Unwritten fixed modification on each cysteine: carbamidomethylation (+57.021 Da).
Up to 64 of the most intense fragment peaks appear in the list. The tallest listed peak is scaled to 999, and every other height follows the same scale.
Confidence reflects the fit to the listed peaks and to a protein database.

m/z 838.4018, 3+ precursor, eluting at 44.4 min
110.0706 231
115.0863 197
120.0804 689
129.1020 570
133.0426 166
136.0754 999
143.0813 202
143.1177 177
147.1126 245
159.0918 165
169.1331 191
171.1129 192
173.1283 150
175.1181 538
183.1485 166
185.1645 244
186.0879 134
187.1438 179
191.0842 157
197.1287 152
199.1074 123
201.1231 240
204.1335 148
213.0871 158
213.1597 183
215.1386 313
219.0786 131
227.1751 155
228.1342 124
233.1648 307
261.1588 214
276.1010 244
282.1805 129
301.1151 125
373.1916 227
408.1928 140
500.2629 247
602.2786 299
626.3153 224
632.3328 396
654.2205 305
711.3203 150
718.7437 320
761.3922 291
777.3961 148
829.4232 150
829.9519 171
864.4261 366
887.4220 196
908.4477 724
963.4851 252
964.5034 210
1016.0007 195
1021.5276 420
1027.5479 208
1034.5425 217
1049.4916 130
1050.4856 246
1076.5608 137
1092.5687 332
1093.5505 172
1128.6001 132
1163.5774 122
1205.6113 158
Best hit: M[Oxidation]APQGTITAYADNAAIFEGAEVTR
Conf.: high, 90%
Molecular formula: C108H169N29O38S; Monoisotopic mass: 2512.1904 Da; Error: -2.7 ppm; Matched intensity: 32%; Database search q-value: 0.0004; Precursor neutral mass: 2512.184 Da; Order taken from the database: M1-A2, P3-A9, A11-A14, F17-E18, G19-T23
Assignments: 120.0804 immonium F; 136.0754 immonium Y; 175.1181 y(1); 191.0842 a(2); 219.0786 b(2); 301.1151 ADN internal; 632.3328 y(6); 887.4220 b(9); 908.4477 y(8); 1021.5276 y(9); 1050.4856 b(10); 1092.5687 y(10)

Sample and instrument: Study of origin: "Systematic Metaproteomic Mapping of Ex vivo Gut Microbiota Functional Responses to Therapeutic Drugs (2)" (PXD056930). Proteins were proteolysed with trypsin. Instrument used: Orbitrap Exploris 480. Fragmentation used: HCD.